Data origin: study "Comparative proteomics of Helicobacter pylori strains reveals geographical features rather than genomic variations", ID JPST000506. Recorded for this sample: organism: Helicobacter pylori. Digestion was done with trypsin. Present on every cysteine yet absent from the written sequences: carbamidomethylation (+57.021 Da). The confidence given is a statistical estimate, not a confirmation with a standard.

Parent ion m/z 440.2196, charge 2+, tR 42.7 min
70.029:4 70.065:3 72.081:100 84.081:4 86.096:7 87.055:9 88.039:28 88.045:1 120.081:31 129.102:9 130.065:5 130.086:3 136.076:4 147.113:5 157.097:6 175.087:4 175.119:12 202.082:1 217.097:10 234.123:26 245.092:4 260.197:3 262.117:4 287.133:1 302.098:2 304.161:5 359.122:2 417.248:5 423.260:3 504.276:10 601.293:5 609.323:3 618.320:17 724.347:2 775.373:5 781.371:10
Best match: NFNSLER
Confidence in the match: 99%
Molecular formula: C37H58N12O13; Theoretical neutral mass: 878.4246 Da; Error: +0.0 ppm; Bond coverage: 5 of 6; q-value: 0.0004; From protein: 3-dehydroquinate synthase (aroB, A0AAE7PIA0); Protein positions: 67-73; Residues the ladder does not order: N1-F2
Identified fragments: {"L/I immonium": 86.096, "a1": 87.055, "F immonium": 120.081, "y1": 175.119, "a2": 234.123, "b2-NH3": 245.092, "b2": 262.117, "y2-NH3": 287.133, "y2": 304.161, "y3": 417.248, "y4": 504.276, "y5-NH3": 601.293, "y5": 618.320}